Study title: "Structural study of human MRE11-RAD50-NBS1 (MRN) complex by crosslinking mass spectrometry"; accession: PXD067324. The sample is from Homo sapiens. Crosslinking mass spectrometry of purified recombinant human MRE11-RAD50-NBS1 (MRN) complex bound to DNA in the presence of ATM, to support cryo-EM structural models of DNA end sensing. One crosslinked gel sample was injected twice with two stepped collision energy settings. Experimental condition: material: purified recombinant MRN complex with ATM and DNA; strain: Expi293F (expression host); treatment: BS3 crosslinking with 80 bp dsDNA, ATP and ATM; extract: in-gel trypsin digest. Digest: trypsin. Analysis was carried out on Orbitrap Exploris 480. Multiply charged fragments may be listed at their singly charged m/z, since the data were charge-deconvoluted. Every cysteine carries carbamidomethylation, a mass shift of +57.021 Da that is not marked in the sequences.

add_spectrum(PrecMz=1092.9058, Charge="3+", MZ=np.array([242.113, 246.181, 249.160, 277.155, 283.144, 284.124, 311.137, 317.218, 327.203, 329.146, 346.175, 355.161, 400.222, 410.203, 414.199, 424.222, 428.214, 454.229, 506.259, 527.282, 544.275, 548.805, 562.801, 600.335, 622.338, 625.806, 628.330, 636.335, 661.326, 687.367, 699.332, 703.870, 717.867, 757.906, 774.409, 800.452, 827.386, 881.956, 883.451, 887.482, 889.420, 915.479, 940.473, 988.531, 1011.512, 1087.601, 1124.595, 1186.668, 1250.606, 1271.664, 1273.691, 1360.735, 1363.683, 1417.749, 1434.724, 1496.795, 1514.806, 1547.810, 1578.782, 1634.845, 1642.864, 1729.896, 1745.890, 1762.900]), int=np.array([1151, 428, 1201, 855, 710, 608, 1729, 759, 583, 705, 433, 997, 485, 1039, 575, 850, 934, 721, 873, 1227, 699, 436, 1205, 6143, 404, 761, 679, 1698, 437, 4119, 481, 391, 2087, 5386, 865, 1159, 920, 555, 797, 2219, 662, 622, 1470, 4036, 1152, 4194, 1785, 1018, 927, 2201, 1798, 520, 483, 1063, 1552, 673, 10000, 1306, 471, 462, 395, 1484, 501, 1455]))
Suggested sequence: IAPTKN(deam)EQQLFYISQPGSSVVTSLSPGEAVK (confidence 60%) or IAPTKNEQ(deam)QLFYISQPGSSVVTSLSPGEAVK (confidence 30%)
Protein: Double-strand break repair protein MRE11 (MRE11, P49959) | Protein positions: 251-281 | Protein's organism: Homo sapiens | Neutral mass: 3275.696 Da
Peak labels under the best match: 242.113 [int PGS] | 246.181 [y2] | 249.160 [int YI-CO] | 277.155 [int YI] | 283.144 [int FY-CO] | 284.124 [int PGE] | 311.137 [int FY] | 317.218 [y3] | 327.203 [int PTK] | 329.146 [int PGSS] | 355.161 [int PGEA] | 424.222 [int LFY] | 428.214 [int PGSSV] | 454.229 [int PGEAV] | 506.259 [b9^2] | 527.282 [int PGSSVV] | 562.801 [b10^2] | 600.335 [y6] | 636.335 [b11^2] | 687.367 [y7] | 699.332 [int PTKN(deam)EQ] | 717.867 [b12^2] | 757.906 [y16^2] | 774.409 [b13^2] | 800.452 [y8] | 881.956 [b15^2] | 883.451 [b8] | 887.482 [y9] | 988.531 [y10] | 1011.512 [b9] | 1087.601 [y11] | 1124.595 [b10] | 1186.668 [y12] | 1271.664 [b11] | 1273.691 [y13] | 1360.735 [y14] | 1417.749 [y15] | 1434.724 [b12] | 1496.795 [y16-H2O] | 1514.806 [y16] | 1547.810 [b13] | 1634.845 [b14] | 1642.864 [y17] | 1729.896 [y18] | 1762.900 [b15]